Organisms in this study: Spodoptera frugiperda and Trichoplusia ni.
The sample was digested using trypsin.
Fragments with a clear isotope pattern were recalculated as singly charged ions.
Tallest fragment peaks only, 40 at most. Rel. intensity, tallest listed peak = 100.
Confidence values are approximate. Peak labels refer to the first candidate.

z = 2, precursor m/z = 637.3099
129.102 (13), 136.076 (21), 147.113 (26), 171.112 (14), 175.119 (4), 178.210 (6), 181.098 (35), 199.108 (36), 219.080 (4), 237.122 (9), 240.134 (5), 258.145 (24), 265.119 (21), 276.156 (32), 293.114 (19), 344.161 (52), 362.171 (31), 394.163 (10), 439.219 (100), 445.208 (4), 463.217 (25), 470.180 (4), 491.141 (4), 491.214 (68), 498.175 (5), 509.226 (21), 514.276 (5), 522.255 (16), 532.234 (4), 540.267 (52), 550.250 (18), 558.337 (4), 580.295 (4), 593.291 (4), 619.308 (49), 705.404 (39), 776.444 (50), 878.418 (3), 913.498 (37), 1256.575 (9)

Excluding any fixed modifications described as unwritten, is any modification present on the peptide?
No modifications to list.

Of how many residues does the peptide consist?
Residue count: 11.

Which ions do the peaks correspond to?
175.119 [y(1) +R]; 558.337 [y(5)]; 705.404 [y(6) +F]; 776.444 [y(7) +A]; 913.498 [y(8) +H]; 514.276 [y(9)^2 +N]; 498.175 [b(4)]; 550.250 [b(10)^2]; 219.080 [a(2)]; 470.180 [a(4)]

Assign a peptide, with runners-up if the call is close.
DMNHAFQLAAR
Est. probability: 99%
Other possibilities: n/a

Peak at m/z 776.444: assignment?
The signal at m/z 776.444 is annotated y(7): the last 7 residues (AFQLAAR), charge 1+.

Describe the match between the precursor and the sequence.
Calculated m/z 637.3089 implies an error of +1.5 ppm.